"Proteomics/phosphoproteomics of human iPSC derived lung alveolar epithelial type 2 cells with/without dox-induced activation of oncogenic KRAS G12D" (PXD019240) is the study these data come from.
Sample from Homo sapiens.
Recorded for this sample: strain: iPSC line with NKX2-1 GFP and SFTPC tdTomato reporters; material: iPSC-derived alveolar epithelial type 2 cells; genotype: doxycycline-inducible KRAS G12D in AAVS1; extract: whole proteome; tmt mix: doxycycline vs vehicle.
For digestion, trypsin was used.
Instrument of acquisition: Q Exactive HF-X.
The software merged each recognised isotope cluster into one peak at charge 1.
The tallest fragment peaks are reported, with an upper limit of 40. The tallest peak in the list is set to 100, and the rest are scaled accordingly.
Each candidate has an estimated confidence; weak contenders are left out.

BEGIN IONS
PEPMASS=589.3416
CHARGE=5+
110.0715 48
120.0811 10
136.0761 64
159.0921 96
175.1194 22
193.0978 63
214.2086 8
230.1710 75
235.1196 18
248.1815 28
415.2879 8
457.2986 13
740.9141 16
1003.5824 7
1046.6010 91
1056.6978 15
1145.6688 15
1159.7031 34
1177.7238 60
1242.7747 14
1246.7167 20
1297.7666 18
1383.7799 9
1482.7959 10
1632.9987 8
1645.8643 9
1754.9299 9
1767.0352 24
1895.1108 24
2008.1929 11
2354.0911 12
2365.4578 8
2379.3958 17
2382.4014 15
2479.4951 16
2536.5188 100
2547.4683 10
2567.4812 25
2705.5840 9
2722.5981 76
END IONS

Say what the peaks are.
imm(H) at 110.0715; imm(Y) at 136.0761; imm(W) at 159.0921; y(1) at 175.1194; a(2) at 193.0978; intact tag at 230.1710; internal-PH at 235.1196; internal-GK[TMT6plex] at 415.2879; y(11)++ at 740.9141; y(7) at 1046.6010; y(8) at 1145.6688; y(9) at 1246.7167; y(10) at 1383.7799; y(13) at 1895.1108; y(14) at 2008.1929; y(15) at 2365.4578; y(16) at 2479.4951; y(17) at 2536.5188; y(18)-NH3 at 2705.5840; y(18) at 2722.5981

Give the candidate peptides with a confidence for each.
GYWGNK[TMT6plex]IGK[TMT6plex]PHTVPC[Carbamidomethyl]K[TMT6plex]VTGR
Estimated probability: 99%